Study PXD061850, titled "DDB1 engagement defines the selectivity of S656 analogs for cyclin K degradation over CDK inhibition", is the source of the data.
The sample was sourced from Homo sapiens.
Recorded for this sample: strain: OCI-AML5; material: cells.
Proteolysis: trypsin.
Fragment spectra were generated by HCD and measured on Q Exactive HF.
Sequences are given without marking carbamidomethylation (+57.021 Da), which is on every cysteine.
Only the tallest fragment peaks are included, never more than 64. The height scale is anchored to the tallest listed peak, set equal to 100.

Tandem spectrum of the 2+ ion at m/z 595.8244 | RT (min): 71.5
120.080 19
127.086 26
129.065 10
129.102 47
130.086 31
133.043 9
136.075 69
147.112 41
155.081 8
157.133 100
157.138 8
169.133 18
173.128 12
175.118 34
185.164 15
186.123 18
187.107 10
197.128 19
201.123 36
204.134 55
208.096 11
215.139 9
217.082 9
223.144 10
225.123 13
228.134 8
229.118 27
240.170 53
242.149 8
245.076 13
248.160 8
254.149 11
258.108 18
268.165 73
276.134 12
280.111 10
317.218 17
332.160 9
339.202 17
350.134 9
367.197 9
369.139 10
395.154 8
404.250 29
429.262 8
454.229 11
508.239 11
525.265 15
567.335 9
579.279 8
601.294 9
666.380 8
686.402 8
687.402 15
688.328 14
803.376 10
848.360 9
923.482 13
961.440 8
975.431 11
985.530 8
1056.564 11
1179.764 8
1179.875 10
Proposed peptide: [+26.0157]-LQAGEYVSLGK
Probability: 0.90
Could also be: none
Precursor mass error: -0.0 ppm
Share of listed intensity explained: 46%
Bonds covered: 8 of 10
Observed mass: 1189.634 Da
Residues whose order the peaks leave open: L1-Q2, G4-E5
Labelled peaks: 147.112 = y1, 204.134 = y2, 317.218 = y3, 404.250 = y4, 666.380 = y6, 923.482 = y9, 268.165 = b2, 339.202 = b3, 525.265 = b5, 688.328 = b6, 129.102 = y1-H2O, 130.086 = y1-NH3, 186.123 = y2-H2O, 187.107 = y2-NH3, 508.239 = b5-NH3, 240.170 = a2, 258.108 = internal-AGE, 350.134 = internal-GEY, 136.075 = Imm-Y